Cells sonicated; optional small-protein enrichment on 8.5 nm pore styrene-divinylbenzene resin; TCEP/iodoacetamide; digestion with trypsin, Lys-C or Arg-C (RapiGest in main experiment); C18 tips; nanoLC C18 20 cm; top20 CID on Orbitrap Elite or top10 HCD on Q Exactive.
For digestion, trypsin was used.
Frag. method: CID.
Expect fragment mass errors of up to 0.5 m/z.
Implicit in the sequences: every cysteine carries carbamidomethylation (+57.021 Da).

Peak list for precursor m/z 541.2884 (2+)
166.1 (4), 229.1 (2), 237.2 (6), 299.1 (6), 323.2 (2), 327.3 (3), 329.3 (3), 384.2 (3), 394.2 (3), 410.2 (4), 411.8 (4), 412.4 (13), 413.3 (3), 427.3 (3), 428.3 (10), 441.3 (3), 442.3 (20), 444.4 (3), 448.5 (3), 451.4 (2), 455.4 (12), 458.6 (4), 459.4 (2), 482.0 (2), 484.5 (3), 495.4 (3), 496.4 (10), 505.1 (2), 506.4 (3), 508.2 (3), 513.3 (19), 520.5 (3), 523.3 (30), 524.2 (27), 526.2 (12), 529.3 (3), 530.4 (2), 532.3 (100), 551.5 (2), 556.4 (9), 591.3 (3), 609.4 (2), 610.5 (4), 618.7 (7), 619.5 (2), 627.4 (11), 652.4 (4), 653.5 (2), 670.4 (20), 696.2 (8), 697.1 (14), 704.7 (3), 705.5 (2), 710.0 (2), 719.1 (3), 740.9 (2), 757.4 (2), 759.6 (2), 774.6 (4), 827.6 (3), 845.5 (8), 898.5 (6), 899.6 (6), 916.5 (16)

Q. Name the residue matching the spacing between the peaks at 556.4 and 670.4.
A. Measured gap 114.0 versus residue mass 114.0: a match to asparagine (N).

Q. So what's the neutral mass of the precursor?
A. Take the m/z, subtract 1.00728, multiply what remains by 2, and you get 1080.562 Da.

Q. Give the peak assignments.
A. y1 (166.1); y2 (237.2); b3 (299.1); a4 (384.2); b4-H2O (394.2); b4 (412.4); b4 iso1 (413.3); y4 (455.4); b5 (526.2); p-H2O²⁺ (532.3); y5 (556.4); b6-H2O (609.4); b6 (627.4); y6-H2O (652.4); y6 (670.4); b7-NH3 (757.4); b7 (774.6); b8-H2O (827.6); b8 (845.5); b9-H2O (898.5); b9 (916.5)

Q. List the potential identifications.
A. ANLINTFAAF - 0.99

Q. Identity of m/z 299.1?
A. The ion observed at m/z 299.1 is b3. It represents the first 3 residues (ANL), charge 1+.